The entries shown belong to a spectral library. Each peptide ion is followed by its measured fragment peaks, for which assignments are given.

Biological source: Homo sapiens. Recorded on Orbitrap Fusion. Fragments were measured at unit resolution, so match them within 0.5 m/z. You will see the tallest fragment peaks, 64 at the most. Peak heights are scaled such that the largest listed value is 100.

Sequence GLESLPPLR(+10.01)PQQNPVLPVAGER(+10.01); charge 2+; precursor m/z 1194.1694
m/z:167.09; abundance:7; annotation:y1-H2O
m/z:169.09; abundance:8
m/z:171.06; abundance:9; annotation:b2
m/z:185.11; abundance:38; annotation:y1
m/z:197.10; abundance:8
m/z:268.15; abundance:9
m/z:300.14; abundance:8; annotation:b3
m/z:353.19; abundance:9; annotation:y3-H2O
m/z:369.15; abundance:13; annotation:b4-H2O
m/z:387.25; abundance:11; annotation:b4
m/z:424.24; abundance:10; annotation:y4-H2O
m/z:429.26; abundance:8
m/z:442.20; abundance:9; annotation:y4
m/z:454.28; abundance:9
m/z:456.26; abundance:13
m/z:472.31; abundance:9; annotation:a5
m/z:575.36; abundance:7
m/z:620.37; abundance:18; annotation:y6-H2O
m/z:638.34; abundance:25; annotation:y6
m/z:639.35; abundance:9; annotation:y6 M+1
m/z:791.17; abundance:7; annotation:y14²⁺
m/z:922.31; abundance:13
m/z:935.79; abundance:69; annotation:y17-H2O²⁺
m/z:936.59; abundance:14
m/z:941.53; abundance:7
m/z:944.75; abundance:67; annotation:y17²⁺
m/z:945.65; abundance:14
m/z:947.56; abundance:21; annotation:y9
m/z:948.57; abundance:11; annotation:y9 M+1
m/z:973.58; abundance:14; annotation:b9
m/z:974.57; abundance:11; annotation:b9 M+1
m/z:1001.73; abundance:13
m/z:1035.72; abundance:7; annotation:y19-H2O²⁺
m/z:1044.82; abundance:100; annotation:y19²⁺
m/z:1045.61; abundance:28
m/z:1061.71; abundance:8; annotation:y10
m/z:1109.70; abundance:9
m/z:1119.47; abundance:7
m/z:1136.31; abundance:11
m/z:1137.54; abundance:12
m/z:1145.20; abundance:9
m/z:1171.97; abundance:27
m/z:1172.71; abundance:12; annotation:y11-NH3
m/z:1176.88; abundance:27
m/z:1177.62; abundance:12
m/z:1179.46; abundance:16
m/z:1185.38; abundance:69; annotation:parent-H2O²⁺
m/z:1186.24; abundance:56
m/z:1196.69; abundance:32
m/z:1197.58; abundance:7
m/z:1251.59; abundance:9
m/z:1414.68; abundance:34; annotation:y13
m/z:1415.73; abundance:28; annotation:y13 M+1
m/z:1440.67; abundance:14; annotation:b13
m/z:1441.74; abundance:11; annotation:b13 M+1
m/z:1636.87; abundance:7; annotation:b15
m/z:1722.86; abundance:8
m/z:1749.86; abundance:18; annotation:b16
m/z:1750.88; abundance:26
m/z:1751.86; abundance:11
m/z:1772.87; abundance:7; annotation:y16-H2O
m/z:1869.89; abundance:17
m/z:1870.98; abundance:19
m/z:1871.91; abundance:9
Estimated confidence: confident

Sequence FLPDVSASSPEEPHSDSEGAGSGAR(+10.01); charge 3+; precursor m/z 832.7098
m/z:185.06; abundance:18; annotation:y1
m/z:187.09; abundance:6
m/z:202.04; abundance:5
m/z:212.09; abundance:7
m/z:213.08; abundance:28
m/z:214.16; abundance:6
m/z:215.09; abundance:8
m/z:218.16; abundance:9
m/z:230.05; abundance:20
m/z:233.11; abundance:9; annotation:a2
m/z:235.08; abundance:5
m/z:243.05; abundance:8; annotation:b2-H2O
m/z:284.10; abundance:5
m/z:299.10; abundance:6
m/z:300.07; abundance:7
m/z:312.16; abundance:7
m/z:349.14; abundance:10
m/z:352.06; abundance:9
m/z:355.13; abundance:9
m/z:356.11; abundance:6
m/z:382.04; abundance:5
m/z:400.19; abundance:7; annotation:y4
m/z:480.20; abundance:12
m/z:598.96; abundance:5
m/z:619.42; abundance:12; annotation:y13²⁺
m/z:643.33; abundance:8
m/z:700.31; abundance:18
m/z:701.33; abundance:13
m/z:702.40; abundance:7
m/z:720.54; abundance:6
m/z:735.53; abundance:5
m/z:769.30; abundance:10
m/z:788.38; abundance:5
m/z:797.01; abundance:14; annotation:y16²⁺
m/z:797.95; abundance:12
m/z:801.36; abundance:7; annotation:y9
m/z:840.40; abundance:5; annotation:y17²⁺
m/z:841.47; abundance:5
m/z:883.58; abundance:5
m/z:884.38; abundance:7
m/z:919.48; abundance:6; annotation:y19²⁺
m/z:920.38; abundance:7
m/z:932.33; abundance:8
m/z:933.50; abundance:5
m/z:946.33; abundance:5
m/z:962.70; abundance:6
m/z:963.50; abundance:11
m/z:964.47; abundance:5
m/z:1003.44; abundance:10; annotation:y11
m/z:1004.45; abundance:6; annotation:y11 M+1
m/z:1011.54; abundance:9; annotation:b20-H2O²⁺
m/z:1012.55; abundance:6
m/z:1019.46; abundance:10
m/z:1020.40; abundance:6
m/z:1021.40; abundance:5
m/z:1118.64; abundance:5; annotation:y23²⁺
m/z:1224.59; abundance:5
m/z:1237.43; abundance:18; annotation:y13
m/z:1238.43; abundance:12; annotation:y13 M+1
m/z:1239.50; abundance:6
m/z:1248.43; abundance:100
m/z:1249.43; abundance:84
m/z:1250.44; abundance:46
m/z:1251.44; abundance:15
Estimated confidence: confident